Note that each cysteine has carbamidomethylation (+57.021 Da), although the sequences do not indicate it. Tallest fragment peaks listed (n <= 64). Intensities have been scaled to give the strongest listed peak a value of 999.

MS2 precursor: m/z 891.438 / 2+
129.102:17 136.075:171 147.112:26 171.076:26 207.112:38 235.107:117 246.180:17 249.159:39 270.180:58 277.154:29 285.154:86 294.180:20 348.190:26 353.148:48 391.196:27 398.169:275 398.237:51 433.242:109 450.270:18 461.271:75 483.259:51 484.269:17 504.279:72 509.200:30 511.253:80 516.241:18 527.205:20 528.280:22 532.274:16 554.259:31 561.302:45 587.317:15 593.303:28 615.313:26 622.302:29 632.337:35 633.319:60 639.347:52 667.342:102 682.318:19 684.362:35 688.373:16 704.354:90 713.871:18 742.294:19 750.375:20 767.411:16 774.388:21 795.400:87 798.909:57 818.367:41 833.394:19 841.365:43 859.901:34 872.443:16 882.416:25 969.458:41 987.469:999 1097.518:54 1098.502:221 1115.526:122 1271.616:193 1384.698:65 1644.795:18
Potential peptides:
1. YAYLK(+27.99)QPGEAGDSQVK [0.90]
PTMs: formylation on K5 | Monoisotopic mass: 1780.8632 Da | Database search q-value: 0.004 | Order taken from the database: Y1-A2, P7-G8, G11-D12, S13-Q14
Fragment assignments: 987.469: y10; 398.169: b3; 1098.502: y11-NH3; 1271.616: y12; 136.075: immonium Y; 1115.526: y11; 235.107: b2; 433.242: internal YLK(+27.99); 667.342: b5; 704.354: y7; 795.400: b6; 285.154: internal K(+27.99)Q; 511.253: b4; 461.271: y4; 504.279: internal AYLK(+27.99); 1384.698: y13; 633.319: y6; 270.180: internal LK(+27.99); 1097.518: y11-H2O; 639.347: a5; 398.237: internal LK(+27.99)Q; 483.259: a4; 561.302: internal YLK(+27.99)Q; 969.458: y10-H2O; 249.159: internal YL-CO; 207.112: a2; 277.154: internal YL; 147.112: y1; 615.313: y6-H2O; 348.190: internal AYL; 774.388: y14++; 527.205: internal PGEAGD; 833.394: y8; 129.102: y1-H2O; 246.180: y2

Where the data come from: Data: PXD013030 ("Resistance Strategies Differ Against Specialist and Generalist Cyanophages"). Conditions of this sample: organism: Synechococcus; treatment: cyanophage infection. The digest was prepared with trypsin. Instrument: Q Exactive; fragmentation: HCD.